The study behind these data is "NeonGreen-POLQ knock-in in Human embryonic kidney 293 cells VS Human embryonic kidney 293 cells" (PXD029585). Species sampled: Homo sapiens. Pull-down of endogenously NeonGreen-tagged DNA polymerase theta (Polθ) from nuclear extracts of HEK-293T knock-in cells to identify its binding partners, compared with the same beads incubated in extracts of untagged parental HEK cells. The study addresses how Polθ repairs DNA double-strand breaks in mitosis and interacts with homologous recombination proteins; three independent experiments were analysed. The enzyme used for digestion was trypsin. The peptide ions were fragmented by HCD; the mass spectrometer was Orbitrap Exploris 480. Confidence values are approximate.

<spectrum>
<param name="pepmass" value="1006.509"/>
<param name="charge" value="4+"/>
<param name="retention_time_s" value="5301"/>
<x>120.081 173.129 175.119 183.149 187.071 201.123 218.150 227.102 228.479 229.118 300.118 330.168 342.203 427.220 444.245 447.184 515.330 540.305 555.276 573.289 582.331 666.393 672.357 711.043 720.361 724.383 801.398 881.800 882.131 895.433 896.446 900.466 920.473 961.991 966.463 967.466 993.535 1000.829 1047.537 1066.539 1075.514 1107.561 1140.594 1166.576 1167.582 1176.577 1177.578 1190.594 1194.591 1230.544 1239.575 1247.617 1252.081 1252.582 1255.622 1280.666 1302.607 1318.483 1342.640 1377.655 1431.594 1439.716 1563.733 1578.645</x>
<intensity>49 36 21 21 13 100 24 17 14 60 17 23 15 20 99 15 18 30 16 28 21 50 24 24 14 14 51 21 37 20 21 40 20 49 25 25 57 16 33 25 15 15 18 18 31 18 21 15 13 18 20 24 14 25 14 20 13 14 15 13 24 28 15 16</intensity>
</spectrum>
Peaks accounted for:
a_2 201.123
b_2 229.118
imm(F) 120.081
y_16++ 961.991
b_16-H2O++ 920.473
y_9 1107.561
b_3 342.203
y_20++ 1190.594
Peptide candidates:
- DLLTDEPFSRQDIITLQDPTNLDKFNVSNFYHVK (toss-up)
Probably co-isolated: SLEPLPSSGPDFGGLGEEAEFVEVEPEAK, 3+, precursor 1006.15. Ions: y_2 218.150, b_3 330.168, b_4 427.220, y_4 444.245, b_5 540.305, y_5 573.289, y_6 672.357, b_7 724.383, y_7 801.398, y_8 900.466, y_9 1047.537, y_10 1176.577, y_11 1247.617